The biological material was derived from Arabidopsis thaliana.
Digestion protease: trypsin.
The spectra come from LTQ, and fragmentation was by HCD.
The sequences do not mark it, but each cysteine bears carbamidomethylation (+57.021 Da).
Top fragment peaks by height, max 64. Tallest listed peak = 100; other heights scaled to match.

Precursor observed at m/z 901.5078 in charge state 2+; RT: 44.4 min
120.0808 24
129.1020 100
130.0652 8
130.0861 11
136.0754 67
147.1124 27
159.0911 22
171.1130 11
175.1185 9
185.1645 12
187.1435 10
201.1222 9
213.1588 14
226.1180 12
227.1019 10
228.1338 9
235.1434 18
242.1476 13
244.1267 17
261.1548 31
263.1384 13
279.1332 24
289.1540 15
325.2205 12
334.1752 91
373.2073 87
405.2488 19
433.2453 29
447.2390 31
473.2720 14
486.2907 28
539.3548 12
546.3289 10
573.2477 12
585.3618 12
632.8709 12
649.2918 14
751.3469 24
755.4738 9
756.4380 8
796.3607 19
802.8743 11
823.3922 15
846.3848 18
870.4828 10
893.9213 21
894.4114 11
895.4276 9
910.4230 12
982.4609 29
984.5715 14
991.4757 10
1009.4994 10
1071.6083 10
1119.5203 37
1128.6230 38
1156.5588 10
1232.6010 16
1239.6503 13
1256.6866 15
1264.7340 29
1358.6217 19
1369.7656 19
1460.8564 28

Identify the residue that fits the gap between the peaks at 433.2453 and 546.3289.
The difference is 113.0836, which corresponds to leucine or isoleucine (L/I), residue mass 113.0841.

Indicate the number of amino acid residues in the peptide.
It contains 18 residues.

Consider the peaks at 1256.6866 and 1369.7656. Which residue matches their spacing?
Here the gap is 113.0790, a match for leucine or isoleucine (L/I) with its residue mass of 113.0841.

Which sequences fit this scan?
VAYVLQGSGTAGIVLPEK
Conf.: very high

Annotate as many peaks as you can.
y1-H2O 129.1020, y1-NH3 130.0861, Imm-Y 136.0754, y1 147.1124, b2 171.1130, internal AGI 242.1476, b3 334.1752, y3 373.2073, a4 405.2488, b4 433.2453, y4 486.2907, b5 546.3289, y5 585.3618, y7 755.4738, y10 984.5715, y11 1071.6083, y12 1128.6230, y13-NH3 1239.6503, y13 1256.6866, y14 1369.7656

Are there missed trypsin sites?
No.

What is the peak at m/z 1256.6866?
It is y13 at m/z 1256.6866: the last 13 residues (QGSGTAGIVLPEK), charge 1+.

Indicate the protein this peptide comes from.
(thale cress) hypothetical protein (AT9943_LOCUS613, A0A7G2DV64), residues 60 to 77 (shared; other genes: 3).

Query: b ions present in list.
b2, b3, b4 and b5.